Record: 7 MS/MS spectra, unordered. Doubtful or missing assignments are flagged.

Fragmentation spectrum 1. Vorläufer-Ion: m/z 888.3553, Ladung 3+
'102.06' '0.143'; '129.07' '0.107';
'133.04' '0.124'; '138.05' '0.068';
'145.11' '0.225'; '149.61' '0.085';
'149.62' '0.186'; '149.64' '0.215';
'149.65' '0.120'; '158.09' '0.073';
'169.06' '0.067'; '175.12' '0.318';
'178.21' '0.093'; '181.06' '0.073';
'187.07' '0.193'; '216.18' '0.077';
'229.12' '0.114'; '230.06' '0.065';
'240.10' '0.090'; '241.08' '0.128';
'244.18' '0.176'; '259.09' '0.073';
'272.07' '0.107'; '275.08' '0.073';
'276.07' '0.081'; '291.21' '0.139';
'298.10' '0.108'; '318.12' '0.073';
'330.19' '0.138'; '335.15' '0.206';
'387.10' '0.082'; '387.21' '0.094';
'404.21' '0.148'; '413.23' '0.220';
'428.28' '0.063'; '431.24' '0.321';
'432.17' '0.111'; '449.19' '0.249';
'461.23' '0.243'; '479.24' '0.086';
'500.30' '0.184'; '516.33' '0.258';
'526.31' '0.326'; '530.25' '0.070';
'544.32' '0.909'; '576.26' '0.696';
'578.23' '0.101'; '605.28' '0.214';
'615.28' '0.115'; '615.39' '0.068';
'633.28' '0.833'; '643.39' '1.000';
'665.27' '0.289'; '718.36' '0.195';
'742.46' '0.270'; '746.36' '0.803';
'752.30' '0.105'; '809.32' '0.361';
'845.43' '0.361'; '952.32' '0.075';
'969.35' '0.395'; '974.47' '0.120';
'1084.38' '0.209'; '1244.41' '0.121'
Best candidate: (+144.10)-VC(+57.02)GN(+0.98)GIVEEGEQC(+57.02)DC(+57.02)GSSENC(+57.02)R isolated at M+2
Confidence: probable
Runners-up: none in contention
Modified residues: an iTRAQ 4-plex tag on the N-terminus, carbamidomethylation on C2, deamidation on N4, carbamidomethylation on C13, carbamidomethylation on C15 and carbamidomethylation on C21; Intensity explained: 58%; Source protein: Disintegrin and metalloproteinase domain-containing protein 24 (Adam24, Q9R160)
Ions assigned:
| m/z | ion |
|---|---|
| 102.06 | imm(E) |
| 133.04 | imm(C(cam)) |
| 145.11 | cleaved tag |
| 158.09 | y1-NH3 |
| 169.06 | EG-H2O internal |
| 175.12 | y1 |
| 187.07 | EG internal |
| 216.18 | a1 |
| 229.12 | VE internal |
| 241.08 | EE-H2O internal |
| 244.18 | b1 |
| 259.09 | EE internal |
| 275.08 | NC(+57.02) internal |
| 276.07 | C(+57.02)D internal |
| 318.12 | y2-NH3 |
| 335.15 | y2 |
| 404.21 | b2 |
| 432.17 | y3-NH3 |
| 449.19 | y3 |
| 461.23 | b3 |
| 576.26 | b4 |
| 578.23 | y4 |
| 605.28 | a5 |
| 633.28 | b5 |
| 665.27 | y5 |
| 718.36 | a6 |
| 746.36 | b6 |
| 752.30 | y6 |
| 809.32 | y7 |
| 845.43 | b7 |
| 952.32 | y8-NH3 |
| 969.35 | y8 |
| 974.47 | b8 |
| 1084.38 | y9 |
| 1244.41 | y10 |

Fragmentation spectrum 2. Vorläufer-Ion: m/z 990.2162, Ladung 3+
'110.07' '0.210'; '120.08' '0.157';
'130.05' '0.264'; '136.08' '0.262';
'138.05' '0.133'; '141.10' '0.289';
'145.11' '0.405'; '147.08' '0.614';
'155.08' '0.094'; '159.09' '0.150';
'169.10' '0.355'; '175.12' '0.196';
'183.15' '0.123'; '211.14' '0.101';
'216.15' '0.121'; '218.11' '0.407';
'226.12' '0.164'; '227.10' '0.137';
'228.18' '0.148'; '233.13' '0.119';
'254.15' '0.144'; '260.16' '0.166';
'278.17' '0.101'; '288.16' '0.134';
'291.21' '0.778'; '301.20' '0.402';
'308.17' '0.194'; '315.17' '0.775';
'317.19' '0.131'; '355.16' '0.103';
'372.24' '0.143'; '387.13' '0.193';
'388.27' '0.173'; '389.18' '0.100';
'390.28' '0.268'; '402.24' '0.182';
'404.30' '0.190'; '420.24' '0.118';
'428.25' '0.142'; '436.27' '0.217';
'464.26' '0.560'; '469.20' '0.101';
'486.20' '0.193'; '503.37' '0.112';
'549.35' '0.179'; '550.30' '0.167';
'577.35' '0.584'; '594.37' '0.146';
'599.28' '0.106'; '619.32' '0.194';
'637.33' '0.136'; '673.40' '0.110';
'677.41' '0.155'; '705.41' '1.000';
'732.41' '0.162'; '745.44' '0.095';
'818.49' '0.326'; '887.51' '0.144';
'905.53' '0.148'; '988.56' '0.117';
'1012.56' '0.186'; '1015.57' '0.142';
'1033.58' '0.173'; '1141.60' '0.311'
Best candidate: (+144.10)-ATFLQISQIPQENSAIK(+144.10)EPGVLPAQ isolated at M+1
Confidence: probable
Runners-up: (+144.10)-ATFLQISQIPQEN(+0.98)SAIK(+144.10)EPGVLPAQ [unlikely]
The extra dalton could be deamidation or an isotope peak.
Modified residues: an iTRAQ 4-plex tag on the N-terminus and an iTRAQ 4-plex tag on K17; Intensity explained: 58%; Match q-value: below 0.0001; Source protein: 1-acyl-sn-glycerol-3-phosphate acyltransferase beta (Agpat2, Q8K3K7)
Ions assigned (top candidate):
| m/z | ion |
|---|---|
| 120.08 | imm(F) |
| 130.05 | y1-NH3 |
| 141.10 | PA-CO internal |
| 145.11 | cleaved tag |
| 147.08 | y1 |
| 155.08 | PG internal |
| 169.10 | PA internal |
| 183.15 | IP-CO internal |
| 211.14 | IP internal |
| 216.15 | b1 |
| 218.11 | y2 |
| 226.12 | PQ internal |
| 227.10 | EP internal |
| 254.15 | PGV internal |
| 315.17 | y3 |
| 317.19 | b2 |
| 355.16 | PQE internal |
| 402.24 | K(+144.10)E internal |
| 428.25 | y4 |
| 436.27 | a3 |
| 464.26 | b3 |
| 469.20 | PQEN internal |
| 549.35 | a4 |
| 577.35 | b4 |
| 677.41 | a5 |
| 705.41 | b5 |
| 818.49 | b6 |
| 887.51 | b7-H2O |
| 905.53 | b7 |
| 1015.57 | b8-H2O |
| 1033.58 | b8 |

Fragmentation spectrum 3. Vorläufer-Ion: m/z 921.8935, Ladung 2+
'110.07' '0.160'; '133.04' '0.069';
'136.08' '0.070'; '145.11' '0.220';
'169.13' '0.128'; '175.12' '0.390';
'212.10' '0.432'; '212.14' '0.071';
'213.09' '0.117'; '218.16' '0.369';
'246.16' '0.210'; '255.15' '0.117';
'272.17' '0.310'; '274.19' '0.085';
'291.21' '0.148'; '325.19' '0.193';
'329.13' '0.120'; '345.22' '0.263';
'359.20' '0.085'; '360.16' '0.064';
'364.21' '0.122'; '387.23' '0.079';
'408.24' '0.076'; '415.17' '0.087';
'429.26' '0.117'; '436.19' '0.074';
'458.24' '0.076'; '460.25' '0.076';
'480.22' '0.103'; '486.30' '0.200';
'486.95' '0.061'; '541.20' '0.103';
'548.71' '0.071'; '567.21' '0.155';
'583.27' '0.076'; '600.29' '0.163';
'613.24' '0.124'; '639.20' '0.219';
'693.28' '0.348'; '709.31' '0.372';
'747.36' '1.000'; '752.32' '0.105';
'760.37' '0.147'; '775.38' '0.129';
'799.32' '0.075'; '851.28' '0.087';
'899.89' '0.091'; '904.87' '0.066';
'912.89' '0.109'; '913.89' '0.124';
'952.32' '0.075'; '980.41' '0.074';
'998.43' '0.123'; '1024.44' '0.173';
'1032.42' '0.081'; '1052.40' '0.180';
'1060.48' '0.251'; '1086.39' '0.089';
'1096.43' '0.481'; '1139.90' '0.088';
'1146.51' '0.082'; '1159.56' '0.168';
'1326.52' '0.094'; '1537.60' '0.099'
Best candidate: (+144.10)-TPDC(+57.02)GHFDFPAC(+57.02)PR + a sodium ion in place of a proton (+21.982 Da) (site open)
Confidence: probable
Runners-up: none in contention
Source protein: Serine protease inhibitor Kazal-type 2 (Spink2, Q8BMY7)
Ions assigned:
| m/z | ion |
|---|---|
| 110.07 | imm(H) |
| 133.04 | imm(C(cam)) |
| 145.11 | cleaved tag |
| 175.12 | y1 |
| 218.16 | a1 |
| 246.16 | b1 |
| 255.15 | y2-NH3 |
| 272.17 | y2 |
| 329.13 | PAC(+57.02) internal |
| 360.16 | DFP internal |
| 415.17 | y3-NH3 |
| 480.22 | b3 |
| 548.71 | b8^2+ |
| 583.27 | y5-NH3 |
| 600.29 | y5 |
| 613.24 | b9-H2O^2+ |
| 747.36 | y6 |
| 799.32 | y13^2+ |
| 912.89 | prec-H2O^2+ |
| 1096.43 | b8 |
| 1146.51 | y9 |

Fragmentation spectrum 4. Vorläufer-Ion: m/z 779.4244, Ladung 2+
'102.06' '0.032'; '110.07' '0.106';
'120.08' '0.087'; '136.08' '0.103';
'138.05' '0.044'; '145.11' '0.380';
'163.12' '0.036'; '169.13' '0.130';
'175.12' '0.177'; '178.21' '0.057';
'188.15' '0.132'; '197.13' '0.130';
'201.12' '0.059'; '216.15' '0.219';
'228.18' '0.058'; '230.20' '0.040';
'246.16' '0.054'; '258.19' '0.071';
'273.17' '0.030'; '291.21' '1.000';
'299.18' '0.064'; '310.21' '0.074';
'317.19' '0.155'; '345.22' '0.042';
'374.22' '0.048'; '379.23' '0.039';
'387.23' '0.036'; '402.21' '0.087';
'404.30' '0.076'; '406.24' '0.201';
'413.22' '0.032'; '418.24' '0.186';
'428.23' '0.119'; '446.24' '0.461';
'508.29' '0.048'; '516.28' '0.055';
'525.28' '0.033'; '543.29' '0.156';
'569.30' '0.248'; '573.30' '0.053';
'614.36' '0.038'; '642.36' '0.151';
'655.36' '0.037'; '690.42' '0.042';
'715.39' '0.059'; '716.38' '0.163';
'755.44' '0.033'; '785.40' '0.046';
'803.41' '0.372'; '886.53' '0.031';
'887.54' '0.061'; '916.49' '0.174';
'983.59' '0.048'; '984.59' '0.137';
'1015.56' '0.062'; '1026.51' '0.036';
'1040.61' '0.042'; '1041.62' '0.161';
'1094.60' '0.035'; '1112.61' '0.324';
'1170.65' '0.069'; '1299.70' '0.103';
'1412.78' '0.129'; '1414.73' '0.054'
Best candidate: (+144.10)-ATEPVISFYDK(+144.10)
Confidence: confident
Runners-up: none in contention
Modified residues: an iTRAQ 4-plex tag on the N-terminus and an iTRAQ 4-plex tag on K11; Intensity explained: 73%; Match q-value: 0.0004; Source protein: Adenylate kinase isoenzyme 1 (Ak1, Q9R0Y5)
Ions assigned:
| m/z | ion |
|---|---|
| 102.06 | imm(E) |
| 120.08 | imm(F) |
| 136.08 | imm(Y) |
| 145.11 | cleaved tag |
| 169.13 | PV-CO internal |
| 188.15 | a1 |
| 197.13 | PV internal |
| 201.12 | IS internal |
| 216.15 | b1 |
| 291.21 | y1 |
| 299.18 | b2-H2O |
| 310.21 | PVI internal |
| 317.19 | b2 |
| 402.21 | y5^2+ |
| 406.24 | y2 |
| 418.24 | a3 |
| 428.23 | b3-H2O |
| 446.24 | b3 |
| 508.29 | y7^2+ |
| 525.28 | b4-H2O |
| 543.29 | b4 |
| 569.30 | y3 |
| 614.36 | a5 |
| 642.36 | b5 |
| 716.38 | y4 |
| 755.44 | b6 |
| 785.40 | y5-H2O |
| 803.41 | y5 |
| 916.49 | y6 |
| 1015.56 | y7 |
| 1094.60 | y8-H2O |
| 1112.61 | y8 |

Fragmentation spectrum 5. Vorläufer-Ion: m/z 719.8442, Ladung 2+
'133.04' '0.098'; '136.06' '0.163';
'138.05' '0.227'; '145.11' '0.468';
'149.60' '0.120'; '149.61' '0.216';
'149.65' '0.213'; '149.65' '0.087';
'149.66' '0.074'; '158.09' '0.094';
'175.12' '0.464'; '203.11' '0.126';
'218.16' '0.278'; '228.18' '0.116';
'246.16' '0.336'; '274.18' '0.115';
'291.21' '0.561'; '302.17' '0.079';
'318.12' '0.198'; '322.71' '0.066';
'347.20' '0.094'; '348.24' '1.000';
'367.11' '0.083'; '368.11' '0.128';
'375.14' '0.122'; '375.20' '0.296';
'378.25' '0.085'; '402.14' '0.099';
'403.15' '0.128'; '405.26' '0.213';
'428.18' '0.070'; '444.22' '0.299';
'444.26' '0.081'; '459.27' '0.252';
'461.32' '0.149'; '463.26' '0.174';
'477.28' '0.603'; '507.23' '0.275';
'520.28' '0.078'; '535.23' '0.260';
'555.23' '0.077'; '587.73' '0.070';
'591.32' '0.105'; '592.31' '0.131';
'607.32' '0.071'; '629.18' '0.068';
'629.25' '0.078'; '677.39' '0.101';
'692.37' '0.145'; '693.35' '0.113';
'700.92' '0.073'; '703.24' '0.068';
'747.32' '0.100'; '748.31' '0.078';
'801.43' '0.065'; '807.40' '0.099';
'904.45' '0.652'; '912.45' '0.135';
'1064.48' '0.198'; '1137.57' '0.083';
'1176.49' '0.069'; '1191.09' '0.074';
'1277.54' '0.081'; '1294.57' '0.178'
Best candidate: (+144.10)-TEC(+57.02)PN(+0.98)TNEGK(+144.10)
Confidence: possible
Runners-up: (+144.10)-TEC(+57.02)PNTN(+0.98)EGK(+144.10) [unlikely]
Too few site-determining ions to place the modification firmly.
Source protein: MICOS complex subunit Mic60 (Immt, Q8CAQ8)
Ions assigned (top candidate):
| m/z | ion |
|---|---|
| 133.04 | imm(C(cam)) |
| 145.11 | cleaved tag |
| 218.16 | a1 |
| 246.16 | b1 |
| 291.21 | y1 |
| 347.20 | a2 |
| 348.24 | y2 |
| 375.20 | b2 |
| 428.18 | PN(+0.98)TN internal |
| 444.22 | y7-NH3^2+ |
| 459.27 | y3-H2O |
| 477.28 | y3 |
| 507.23 | a3 |
| 535.23 | b3 |
| 591.32 | y4 |
| 692.37 | y5 |
| 747.32 | b5 |
| 807.40 | y6 |
| 904.45 | y7 |
| 1064.48 | y8 |
| 1176.49 | y9-NH3 |

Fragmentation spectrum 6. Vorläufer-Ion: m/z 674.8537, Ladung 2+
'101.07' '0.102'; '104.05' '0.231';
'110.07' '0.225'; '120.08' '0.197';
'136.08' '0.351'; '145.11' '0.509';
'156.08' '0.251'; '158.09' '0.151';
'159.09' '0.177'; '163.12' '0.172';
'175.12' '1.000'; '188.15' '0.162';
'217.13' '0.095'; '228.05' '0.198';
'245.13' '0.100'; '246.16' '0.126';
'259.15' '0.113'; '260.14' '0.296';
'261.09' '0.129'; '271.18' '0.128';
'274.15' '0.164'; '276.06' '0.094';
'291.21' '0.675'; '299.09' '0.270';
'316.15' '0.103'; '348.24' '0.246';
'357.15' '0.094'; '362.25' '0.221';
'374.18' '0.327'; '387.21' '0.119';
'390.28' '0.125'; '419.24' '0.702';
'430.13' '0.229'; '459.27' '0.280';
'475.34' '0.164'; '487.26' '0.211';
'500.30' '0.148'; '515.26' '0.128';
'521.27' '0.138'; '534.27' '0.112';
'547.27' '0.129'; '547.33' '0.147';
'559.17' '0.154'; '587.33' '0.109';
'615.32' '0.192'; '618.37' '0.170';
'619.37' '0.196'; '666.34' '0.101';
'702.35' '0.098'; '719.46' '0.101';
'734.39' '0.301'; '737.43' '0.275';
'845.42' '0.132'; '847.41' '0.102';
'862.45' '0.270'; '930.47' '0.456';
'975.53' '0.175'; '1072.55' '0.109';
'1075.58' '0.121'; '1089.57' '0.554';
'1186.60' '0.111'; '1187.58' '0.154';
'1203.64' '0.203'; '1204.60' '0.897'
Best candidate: (+144.10)-N(+0.98)NLQSLDMIR
Confidence: confident
Runners-up: none in contention
Modified residues: an iTRAQ 4-plex tag on the N-terminus and deamidation on N1; Intensity explained: 46%; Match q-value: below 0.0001; Source protein: Tetratricopeptide repeat protein 29 (Ttc29, Q80VM3)
Ions assigned:
| m/z | ion |
|---|---|
| 101.07 | imm(Q) |
| 104.05 | imm(M) |
| 145.11 | cleaved tag |
| 158.09 | y1-NH3 |
| 175.12 | y1 |
| 260.14 | b1 |
| 271.18 | y2-NH3 |
| 316.15 | SLD internal |
| 357.15 | b2-NH3 |
| 374.18 | b2 |
| 419.24 | y3 |
| 459.27 | a3 |
| 487.26 | b3 |
| 534.27 | y4 |
| 587.33 | a4 |
| 615.32 | b4 |
| 666.34 | prec-NH3^2+ |
| 702.35 | b5 |
| 734.39 | y6 |
| 845.42 | y7-NH3 |
| 862.45 | y7 |
| 930.47 | b7 |
| 975.53 | y8 |
| 1072.55 | y9-NH3 |
| 1089.57 | y9 |

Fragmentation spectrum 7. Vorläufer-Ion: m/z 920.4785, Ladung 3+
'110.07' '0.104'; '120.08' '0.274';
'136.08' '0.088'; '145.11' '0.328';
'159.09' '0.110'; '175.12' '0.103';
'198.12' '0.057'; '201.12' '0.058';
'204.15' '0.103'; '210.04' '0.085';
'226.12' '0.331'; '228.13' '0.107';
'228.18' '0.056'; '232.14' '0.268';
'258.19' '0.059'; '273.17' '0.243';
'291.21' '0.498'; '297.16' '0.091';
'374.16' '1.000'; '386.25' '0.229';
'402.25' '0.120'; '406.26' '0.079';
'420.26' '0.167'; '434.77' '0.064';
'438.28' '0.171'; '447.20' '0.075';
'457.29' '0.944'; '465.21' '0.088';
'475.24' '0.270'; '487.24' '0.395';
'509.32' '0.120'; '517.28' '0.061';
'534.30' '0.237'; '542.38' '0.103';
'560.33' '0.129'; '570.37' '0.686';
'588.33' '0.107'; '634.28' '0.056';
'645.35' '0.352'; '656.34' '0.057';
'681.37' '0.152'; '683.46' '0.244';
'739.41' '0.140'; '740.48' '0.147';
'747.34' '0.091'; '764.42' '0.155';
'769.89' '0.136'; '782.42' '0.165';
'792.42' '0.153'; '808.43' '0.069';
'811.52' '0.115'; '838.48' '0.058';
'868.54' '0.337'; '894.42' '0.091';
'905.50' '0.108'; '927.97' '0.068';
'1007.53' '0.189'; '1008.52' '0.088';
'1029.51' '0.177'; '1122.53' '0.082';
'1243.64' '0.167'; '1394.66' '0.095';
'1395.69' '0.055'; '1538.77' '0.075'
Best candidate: (+144.10)-SWGLGFLPQASIDLTPQTFNEK(+144.10) + a sodium ion in place of a proton (+21.982 Da) (site open)
Confidence: probable
Runners-up: none in contention
Source protein: DnaJ homolog subfamily C member 10 (Dnajc10, Q9DC23)
Ions assigned:
| m/z | ion |
|---|---|
| 120.08 | imm(F) |
| 145.11 | cleaved tag |
| 159.09 | imm(W) |
| 204.15 | a1 |
| 228.13 | GLG internal |
| 232.14 | b1 |
| 291.21 | y1 |
| 297.16 | PQA internal |
| 402.25 | y2-H2O |
| 420.26 | y2 |
| 475.24 | b3 |
| 517.28 | y3-NH3 |
| 534.30 | y3 |
| 560.33 | a4 |
| 588.33 | b4 |
| 634.28 | PQASID(+21.98) internal |
| 645.35 | b5 |
| 681.37 | y4 |
| 764.42 | a6 |
| 782.42 | y5 |
| 792.42 | b6 |
| 905.50 | b7 |
| 927.97 | y15^2+ |
| 1007.53 | y7 |
| 1538.77 | b13 |

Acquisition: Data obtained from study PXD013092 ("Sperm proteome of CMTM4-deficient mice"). Sampled organism(s): Mus musculus. Conditions of this sample: material: sperm; itraq mix: Cmtm4 knockout and wild type. Digest: trypsin. The instrument was Q Exactive.